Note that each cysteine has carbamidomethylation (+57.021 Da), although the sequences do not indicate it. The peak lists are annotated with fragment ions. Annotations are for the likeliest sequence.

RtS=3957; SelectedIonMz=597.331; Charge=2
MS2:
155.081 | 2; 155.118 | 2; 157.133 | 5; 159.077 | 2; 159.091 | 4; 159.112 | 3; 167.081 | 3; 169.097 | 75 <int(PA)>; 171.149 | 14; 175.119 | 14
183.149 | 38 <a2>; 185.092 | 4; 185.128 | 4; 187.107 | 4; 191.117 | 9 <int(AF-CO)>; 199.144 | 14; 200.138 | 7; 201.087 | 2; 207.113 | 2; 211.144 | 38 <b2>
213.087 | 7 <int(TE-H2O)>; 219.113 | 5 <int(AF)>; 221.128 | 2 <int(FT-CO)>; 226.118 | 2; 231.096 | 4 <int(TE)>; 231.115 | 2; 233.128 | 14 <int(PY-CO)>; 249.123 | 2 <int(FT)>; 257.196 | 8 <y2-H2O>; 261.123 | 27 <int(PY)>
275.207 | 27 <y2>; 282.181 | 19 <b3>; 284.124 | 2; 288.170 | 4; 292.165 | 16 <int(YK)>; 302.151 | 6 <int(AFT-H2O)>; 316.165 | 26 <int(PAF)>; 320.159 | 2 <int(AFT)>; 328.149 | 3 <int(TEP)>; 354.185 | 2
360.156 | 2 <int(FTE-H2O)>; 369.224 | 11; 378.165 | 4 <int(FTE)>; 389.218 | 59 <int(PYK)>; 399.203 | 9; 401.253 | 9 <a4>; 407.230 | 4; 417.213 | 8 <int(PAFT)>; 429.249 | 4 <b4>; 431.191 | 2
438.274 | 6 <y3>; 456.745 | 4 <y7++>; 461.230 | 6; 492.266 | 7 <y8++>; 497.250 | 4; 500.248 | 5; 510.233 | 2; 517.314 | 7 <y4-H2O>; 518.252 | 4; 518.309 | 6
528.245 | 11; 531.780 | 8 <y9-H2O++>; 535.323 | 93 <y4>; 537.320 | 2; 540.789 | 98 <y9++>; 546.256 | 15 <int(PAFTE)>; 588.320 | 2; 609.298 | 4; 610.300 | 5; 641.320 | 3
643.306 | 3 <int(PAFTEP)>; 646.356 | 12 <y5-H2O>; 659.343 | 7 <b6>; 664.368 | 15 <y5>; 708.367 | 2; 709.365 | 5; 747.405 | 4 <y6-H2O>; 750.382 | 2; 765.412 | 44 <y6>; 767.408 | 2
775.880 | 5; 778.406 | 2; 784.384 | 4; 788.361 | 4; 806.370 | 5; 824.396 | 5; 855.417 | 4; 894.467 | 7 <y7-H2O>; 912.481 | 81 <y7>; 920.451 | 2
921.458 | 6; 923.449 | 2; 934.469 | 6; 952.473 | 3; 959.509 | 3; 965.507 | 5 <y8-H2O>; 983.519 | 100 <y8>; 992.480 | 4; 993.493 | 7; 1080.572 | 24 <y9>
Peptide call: LPAFTEPYKK [0.99]
Mods: none
Chemical formula: C58H88N12O15
Share of listed intensity explained: 79%
Bonds covered: 8 of 9
Protein match: Branched-chain amino acid ABC transporter, periplasmic substrate-binding protein (SPO0825, Q5LV77)
Protein positions: 74-83
Species: Ruegeria pomeroyi
Measured neutral mass: 1192.647 Da

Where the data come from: The study's record names Alteromonas macleodii and Ruegeria pomeroyi DSS-3. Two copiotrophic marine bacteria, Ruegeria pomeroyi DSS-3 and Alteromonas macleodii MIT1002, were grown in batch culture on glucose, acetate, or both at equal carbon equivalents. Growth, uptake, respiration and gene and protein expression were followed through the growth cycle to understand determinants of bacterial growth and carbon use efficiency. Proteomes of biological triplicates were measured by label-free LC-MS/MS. Sample details: strain: DSS-3; material: cells; medium: acetate. Digest: trypsin. Data were collected on Orbitrap Fusion.